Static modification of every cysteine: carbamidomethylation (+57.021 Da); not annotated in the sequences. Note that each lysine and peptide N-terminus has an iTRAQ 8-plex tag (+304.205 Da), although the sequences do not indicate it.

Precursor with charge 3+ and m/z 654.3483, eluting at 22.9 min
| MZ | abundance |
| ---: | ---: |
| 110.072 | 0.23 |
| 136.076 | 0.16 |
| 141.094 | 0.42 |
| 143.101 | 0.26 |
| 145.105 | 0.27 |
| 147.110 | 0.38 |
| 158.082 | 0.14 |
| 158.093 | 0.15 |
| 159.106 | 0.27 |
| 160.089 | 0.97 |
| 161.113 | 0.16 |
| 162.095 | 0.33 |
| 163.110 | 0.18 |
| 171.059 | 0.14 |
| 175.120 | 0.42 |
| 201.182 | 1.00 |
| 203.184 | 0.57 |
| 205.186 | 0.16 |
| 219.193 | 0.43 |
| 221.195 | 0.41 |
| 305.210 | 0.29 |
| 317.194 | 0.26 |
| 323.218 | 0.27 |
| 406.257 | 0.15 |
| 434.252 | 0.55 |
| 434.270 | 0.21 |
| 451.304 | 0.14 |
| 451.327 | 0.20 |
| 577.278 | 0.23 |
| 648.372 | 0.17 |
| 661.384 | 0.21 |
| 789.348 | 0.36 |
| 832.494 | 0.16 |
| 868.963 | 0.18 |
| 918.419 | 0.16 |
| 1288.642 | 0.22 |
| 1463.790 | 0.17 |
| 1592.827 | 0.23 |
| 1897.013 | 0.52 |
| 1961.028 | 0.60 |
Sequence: EKLEM[Oxidation]EMEAAR 0.90
Mass error: +0.6 ppm
Backbone bonds with an ion: 4 of 10
Protein match: Non-POU domain-containing octamer-binding protein (Nono, Q99K48)
Protein positions: 296-306
Protein's organism: Mus musculus
Observed mass: 1960.023 Da
Interpreted peaks:
| m/z | ion |
|---|---|
| 158.093 | y1-NH3 |
| 175.120 | y1 |
| 317.194 | y3 |
| 406.257 | a1 |
| 434.252 | b1 |
| 577.278 | y5 |
| 1463.790 | y10-CH4SO |
| 1961.028 | precursor |

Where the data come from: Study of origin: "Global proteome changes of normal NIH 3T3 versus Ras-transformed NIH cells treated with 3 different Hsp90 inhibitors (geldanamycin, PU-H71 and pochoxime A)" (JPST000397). Sample: Mus musculus. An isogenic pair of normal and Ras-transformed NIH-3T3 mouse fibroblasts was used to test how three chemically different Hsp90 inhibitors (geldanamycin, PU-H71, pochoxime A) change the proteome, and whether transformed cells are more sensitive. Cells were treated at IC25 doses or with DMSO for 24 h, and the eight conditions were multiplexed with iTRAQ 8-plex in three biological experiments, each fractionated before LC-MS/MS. Experimental condition: material: cultured fibroblast cells; time: 24 h treatment; medium: DMEM with 10% fetal bovine serum; mixed in run: normal NIH-3T3 and Ras-transformed NIH-3T3 cells treated with vehicle (DMSO), geldanamycin, PU-H71 or pochoxime A. The digestion used trypsin. What were the spectra measured on? TripleTOF 5600.